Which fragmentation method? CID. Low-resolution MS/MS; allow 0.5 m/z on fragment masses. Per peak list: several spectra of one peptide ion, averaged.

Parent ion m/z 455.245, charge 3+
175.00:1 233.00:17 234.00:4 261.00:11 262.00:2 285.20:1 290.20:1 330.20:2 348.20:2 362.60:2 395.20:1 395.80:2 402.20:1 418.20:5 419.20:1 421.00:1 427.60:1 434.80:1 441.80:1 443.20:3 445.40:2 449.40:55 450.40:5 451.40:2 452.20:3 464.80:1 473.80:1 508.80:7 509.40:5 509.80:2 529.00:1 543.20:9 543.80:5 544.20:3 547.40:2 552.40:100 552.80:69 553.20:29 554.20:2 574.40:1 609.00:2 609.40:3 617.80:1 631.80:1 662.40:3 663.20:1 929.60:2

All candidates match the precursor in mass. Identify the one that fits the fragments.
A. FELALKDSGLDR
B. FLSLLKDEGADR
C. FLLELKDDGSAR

Answer: B

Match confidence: very strong, 99%
Ion assignments:
y4: 418.20
y6: 662.40
y7²⁺: 395.80
y8²⁺: 452.20
y9²⁺: 508.80
y10²⁺: 552.40
y11²⁺: 609.00
b2: 261.00
b3: 348.20
y10-H2O²⁺: 543.20
a2: 233.00
parent-H2O³⁺: 449.40
y4 isotope: 419.20